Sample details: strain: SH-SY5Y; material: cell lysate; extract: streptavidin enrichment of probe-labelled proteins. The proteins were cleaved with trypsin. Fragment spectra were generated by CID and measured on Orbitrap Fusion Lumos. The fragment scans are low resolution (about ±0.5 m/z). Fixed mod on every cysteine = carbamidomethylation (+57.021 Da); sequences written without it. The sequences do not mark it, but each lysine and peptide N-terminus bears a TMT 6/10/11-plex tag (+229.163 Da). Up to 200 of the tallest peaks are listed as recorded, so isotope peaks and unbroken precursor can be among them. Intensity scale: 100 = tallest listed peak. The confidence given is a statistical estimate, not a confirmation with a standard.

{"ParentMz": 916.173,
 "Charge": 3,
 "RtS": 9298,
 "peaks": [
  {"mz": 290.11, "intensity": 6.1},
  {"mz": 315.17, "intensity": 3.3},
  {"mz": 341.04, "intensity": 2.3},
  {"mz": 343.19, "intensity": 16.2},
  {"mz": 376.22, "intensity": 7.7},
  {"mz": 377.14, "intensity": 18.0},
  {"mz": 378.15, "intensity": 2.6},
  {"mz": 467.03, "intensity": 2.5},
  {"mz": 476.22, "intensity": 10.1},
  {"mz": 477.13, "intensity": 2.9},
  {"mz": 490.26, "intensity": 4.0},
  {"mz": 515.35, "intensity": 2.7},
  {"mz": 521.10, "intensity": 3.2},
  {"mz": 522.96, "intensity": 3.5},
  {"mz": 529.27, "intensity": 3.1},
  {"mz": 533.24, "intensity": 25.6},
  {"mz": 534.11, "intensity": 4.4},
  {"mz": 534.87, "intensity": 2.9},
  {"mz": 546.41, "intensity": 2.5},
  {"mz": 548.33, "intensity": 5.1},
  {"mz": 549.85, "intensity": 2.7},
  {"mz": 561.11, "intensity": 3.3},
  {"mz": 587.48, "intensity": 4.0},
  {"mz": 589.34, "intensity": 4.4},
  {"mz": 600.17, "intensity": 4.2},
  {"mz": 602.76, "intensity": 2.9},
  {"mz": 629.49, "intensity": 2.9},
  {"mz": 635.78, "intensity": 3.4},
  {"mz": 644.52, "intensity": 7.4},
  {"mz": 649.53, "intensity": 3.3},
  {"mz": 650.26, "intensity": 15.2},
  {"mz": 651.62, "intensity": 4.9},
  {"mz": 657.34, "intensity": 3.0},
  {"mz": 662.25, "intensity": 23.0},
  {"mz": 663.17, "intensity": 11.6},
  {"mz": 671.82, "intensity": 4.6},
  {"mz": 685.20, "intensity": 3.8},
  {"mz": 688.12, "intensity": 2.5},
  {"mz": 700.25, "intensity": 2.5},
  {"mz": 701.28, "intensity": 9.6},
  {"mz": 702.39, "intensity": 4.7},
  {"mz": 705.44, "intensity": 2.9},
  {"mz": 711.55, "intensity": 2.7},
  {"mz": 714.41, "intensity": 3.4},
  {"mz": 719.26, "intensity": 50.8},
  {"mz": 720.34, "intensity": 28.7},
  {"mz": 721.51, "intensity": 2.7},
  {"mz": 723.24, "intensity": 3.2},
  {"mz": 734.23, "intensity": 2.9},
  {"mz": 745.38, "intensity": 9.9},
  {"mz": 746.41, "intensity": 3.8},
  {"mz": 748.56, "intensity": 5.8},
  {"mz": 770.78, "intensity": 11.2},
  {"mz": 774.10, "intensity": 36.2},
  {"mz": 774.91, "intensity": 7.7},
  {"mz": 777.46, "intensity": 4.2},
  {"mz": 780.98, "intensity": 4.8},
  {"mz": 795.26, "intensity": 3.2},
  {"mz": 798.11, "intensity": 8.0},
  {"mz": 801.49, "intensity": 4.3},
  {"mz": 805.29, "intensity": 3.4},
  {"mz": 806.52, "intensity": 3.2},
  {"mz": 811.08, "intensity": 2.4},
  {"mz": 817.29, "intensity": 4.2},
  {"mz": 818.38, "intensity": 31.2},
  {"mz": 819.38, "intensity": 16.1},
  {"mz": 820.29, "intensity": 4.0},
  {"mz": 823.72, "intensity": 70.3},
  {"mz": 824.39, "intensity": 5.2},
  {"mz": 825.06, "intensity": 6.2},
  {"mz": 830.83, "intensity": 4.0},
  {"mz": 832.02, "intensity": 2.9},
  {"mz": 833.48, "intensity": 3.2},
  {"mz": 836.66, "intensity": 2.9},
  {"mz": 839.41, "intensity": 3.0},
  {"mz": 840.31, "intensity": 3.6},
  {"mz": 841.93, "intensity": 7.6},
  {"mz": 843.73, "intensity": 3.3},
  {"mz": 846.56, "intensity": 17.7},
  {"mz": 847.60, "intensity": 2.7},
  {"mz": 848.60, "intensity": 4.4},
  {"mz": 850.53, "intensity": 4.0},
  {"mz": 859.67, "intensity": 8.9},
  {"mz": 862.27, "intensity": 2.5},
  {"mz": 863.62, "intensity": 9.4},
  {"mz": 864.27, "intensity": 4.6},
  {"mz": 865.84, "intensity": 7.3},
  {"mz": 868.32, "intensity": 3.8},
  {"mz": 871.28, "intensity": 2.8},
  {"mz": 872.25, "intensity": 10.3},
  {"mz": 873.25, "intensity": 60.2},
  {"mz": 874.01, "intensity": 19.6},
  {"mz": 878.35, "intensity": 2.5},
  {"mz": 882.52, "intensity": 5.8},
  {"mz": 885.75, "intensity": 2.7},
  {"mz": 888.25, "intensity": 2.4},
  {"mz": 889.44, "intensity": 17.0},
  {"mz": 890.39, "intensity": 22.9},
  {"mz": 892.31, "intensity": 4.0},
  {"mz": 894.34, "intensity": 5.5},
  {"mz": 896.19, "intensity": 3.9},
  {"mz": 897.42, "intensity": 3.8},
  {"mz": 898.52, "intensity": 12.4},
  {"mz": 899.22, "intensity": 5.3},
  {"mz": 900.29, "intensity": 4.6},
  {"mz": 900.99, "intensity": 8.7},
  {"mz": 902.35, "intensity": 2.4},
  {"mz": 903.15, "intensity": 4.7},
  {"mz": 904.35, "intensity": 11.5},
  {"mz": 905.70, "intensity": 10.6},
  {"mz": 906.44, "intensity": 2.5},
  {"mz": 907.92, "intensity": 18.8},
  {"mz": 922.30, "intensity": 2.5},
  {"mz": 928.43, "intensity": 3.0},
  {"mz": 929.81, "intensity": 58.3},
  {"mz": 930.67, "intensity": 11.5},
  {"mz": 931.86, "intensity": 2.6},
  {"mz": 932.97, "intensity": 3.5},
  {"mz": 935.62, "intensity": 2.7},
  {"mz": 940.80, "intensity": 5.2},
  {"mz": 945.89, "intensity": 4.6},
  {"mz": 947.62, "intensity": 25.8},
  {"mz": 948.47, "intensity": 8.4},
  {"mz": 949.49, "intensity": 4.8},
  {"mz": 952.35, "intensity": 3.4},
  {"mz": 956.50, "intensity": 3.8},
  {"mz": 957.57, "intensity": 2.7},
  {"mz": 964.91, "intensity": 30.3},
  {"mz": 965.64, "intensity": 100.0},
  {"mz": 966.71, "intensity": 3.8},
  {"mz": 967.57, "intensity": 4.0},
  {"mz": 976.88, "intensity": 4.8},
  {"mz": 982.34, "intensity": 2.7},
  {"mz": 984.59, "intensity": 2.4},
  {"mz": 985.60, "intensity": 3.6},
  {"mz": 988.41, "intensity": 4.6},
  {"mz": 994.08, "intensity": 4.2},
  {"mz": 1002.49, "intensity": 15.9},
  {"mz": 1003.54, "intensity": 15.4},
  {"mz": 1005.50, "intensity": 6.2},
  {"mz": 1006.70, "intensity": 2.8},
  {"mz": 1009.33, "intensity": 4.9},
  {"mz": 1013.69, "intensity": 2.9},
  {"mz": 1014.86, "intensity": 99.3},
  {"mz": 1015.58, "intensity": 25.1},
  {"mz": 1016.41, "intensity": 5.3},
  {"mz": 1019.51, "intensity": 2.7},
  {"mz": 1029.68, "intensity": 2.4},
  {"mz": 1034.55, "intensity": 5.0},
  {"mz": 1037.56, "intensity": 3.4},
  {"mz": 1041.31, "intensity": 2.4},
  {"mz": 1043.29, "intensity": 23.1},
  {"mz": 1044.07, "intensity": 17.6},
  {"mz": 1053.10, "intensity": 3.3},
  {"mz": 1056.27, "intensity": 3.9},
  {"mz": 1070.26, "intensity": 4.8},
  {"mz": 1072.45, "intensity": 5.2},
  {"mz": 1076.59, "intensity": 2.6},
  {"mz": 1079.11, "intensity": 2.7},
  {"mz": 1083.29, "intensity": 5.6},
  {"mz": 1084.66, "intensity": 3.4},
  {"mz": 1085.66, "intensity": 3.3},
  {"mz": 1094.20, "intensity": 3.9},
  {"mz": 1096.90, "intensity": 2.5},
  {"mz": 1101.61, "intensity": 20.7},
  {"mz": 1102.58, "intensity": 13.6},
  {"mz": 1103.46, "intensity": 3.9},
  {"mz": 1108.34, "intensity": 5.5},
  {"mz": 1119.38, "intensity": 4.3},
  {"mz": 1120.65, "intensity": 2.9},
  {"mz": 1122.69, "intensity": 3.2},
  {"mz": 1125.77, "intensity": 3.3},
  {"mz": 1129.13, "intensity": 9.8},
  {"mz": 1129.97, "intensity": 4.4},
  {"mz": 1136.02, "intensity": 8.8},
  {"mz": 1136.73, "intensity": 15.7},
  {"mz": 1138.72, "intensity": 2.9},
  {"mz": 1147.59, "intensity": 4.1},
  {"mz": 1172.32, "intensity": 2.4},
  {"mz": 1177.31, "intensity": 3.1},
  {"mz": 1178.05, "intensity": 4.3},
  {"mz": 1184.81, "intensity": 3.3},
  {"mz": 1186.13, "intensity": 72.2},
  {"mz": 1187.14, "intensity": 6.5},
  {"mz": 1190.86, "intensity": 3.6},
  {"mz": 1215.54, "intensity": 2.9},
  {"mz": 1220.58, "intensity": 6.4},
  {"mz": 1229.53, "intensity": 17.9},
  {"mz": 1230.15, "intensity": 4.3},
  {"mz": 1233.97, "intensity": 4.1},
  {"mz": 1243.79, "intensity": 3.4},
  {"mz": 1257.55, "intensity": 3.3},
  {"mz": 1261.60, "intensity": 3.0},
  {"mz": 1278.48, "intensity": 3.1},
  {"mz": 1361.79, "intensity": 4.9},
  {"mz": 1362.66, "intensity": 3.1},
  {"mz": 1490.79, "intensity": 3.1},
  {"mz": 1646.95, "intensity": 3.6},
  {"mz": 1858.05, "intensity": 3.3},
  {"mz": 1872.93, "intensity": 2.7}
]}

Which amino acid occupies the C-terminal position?
R, that is, arginine.

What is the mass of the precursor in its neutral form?
2745.497 Da, calculated as (m/z − 1.00728) × 3.

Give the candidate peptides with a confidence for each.
LPPLPVTPGMEGAGVVIAVGEGVSDR (0.99)

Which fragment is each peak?
y2 at 290.11, y3 at 377.14, y4 at 476.22, y5 at 533.24, y6 at 662.25, y7 at 719.26, y8 at 818.38, y9 at 889.44, y10 at 1002.49, y11 at 1101.61, b1 at 343.19, b6 at 846.56, b7 at 947.62, b11 at 1361.79, b13^2+ at 745.38, b14^2+ at 774.10, b16^2+ at 873.25, b17 at 1858.05, b17^2+ at 929.81, b18^2+ at 964.91, b19^2+ at 1014.86, b20^2+ at 1043.29, b22^2+ at 1136.02, b23^2+ at 1186.13, b24^2+ at 1229.53, y7-18 at 701.28, b15^2+ or y17^2+ at 823.72, y3 isotope at 378.15, y4 isotope at 477.13, y5 isotope at 534.11, y6 isotope at 663.17, y7-18 isotope at 702.39, y7 isotope at 720.34, y8 isotope at 819.38, b6 isotope at 847.60, b7 isotope at 948.47, y11 isotope at 1102.58, b11 isotope at 1362.66

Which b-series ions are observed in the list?
b1, b6, b7, b11, b13, b14, b16, b17, b18, b19, b20, b22, b23 and b24.

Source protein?
Synaptic vesicle membrane protein VAT-1 homolog (VAT1, Q99536), residues 103 to 128.

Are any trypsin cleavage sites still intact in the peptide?
No.

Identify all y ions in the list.
y2, y3, y4, y5, y6, y7, y8, y9, y10 and y11.